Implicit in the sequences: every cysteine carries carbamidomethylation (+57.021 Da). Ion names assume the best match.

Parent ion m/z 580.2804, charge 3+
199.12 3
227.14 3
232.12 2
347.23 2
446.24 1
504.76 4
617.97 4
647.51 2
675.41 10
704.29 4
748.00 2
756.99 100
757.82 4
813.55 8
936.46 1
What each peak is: y2+ +GR at 232.12 | y3+ +D at 347.23 | y4+ +V at 446.24 | y6+ +EE at 704.29 | y11++ at 617.97 | y12++ +D at 675.41 | y13++ +Y at 756.99 | y14++ +L at 813.55 | b2+ +IL at 227.14 | b8+ at 936.46 | y13-H2O++ at 748.00 | a2+ at 199.12
Interpretation: ILYDDGKMVEEVDGR [99%]
Mods: none; Molecular formula: C74H119N19O27S; Mass error: -2.9 ppm; Intensity explained: 94%; Bonds covered: 9 of 14; Precursor neutral mass: 1737.819 Da; Order not shown by the fragments: D5-M8, G14-R15

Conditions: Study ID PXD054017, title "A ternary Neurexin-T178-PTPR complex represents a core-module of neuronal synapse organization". The study covers Mus musculus and Rattus norvegicus. Conditions of this sample: material: brain membrane fraction; treatment: affinity purification with anti-NRX1-3; method: Orbitrap Elite, CID top10. Peptides were produced with trypsin as the protease. Precursor fragmentation: CID. Low-resolution MS/MS; allow 0.5 m/z on fragment masses.